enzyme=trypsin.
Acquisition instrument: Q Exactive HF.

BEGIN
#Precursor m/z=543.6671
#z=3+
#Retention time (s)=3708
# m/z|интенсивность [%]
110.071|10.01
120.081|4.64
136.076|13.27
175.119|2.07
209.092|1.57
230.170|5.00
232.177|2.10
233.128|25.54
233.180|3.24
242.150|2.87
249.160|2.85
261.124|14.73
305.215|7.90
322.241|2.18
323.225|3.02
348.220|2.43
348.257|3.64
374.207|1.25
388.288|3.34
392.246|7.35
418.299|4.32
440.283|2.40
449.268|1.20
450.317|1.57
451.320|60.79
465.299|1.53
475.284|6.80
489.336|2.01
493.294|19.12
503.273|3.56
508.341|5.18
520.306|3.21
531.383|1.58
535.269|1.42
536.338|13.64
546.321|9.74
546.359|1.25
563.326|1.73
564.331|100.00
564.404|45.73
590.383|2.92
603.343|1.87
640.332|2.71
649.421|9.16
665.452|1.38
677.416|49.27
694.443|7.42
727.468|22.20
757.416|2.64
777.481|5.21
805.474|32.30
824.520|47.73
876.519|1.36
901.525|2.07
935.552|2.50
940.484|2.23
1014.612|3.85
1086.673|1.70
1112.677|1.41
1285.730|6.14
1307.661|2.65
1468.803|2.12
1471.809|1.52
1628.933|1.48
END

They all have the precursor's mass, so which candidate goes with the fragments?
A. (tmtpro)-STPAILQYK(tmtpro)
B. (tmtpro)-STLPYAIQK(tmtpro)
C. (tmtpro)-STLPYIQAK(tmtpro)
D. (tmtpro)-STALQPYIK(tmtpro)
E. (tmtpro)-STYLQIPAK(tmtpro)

(tmtpro)-STALQPYIK(tmtpro) (D).

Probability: 99%
Ions assigned: 136.08 [Y immonium], 233.13 [int(PY-CO)], 242.15 [int(LQ)], 261.12 [int(PY)], 305.22 [cleaved tag], 374.21 [int(PYI)], 392.25 [b1], 451.32 [y1], 465.30 [a2], 475.28 [b2-H2O], 493.29 [b2], 536.34 [a3], 546.32 [b3-H2O], 564.33 [b3], 564.40 [y2], 649.42 [a4], 677.42 [b4], 727.47 [y3], 777.48 [a5], 805.47 [b5], 824.52 [y4], 935.55 [y5-NH3]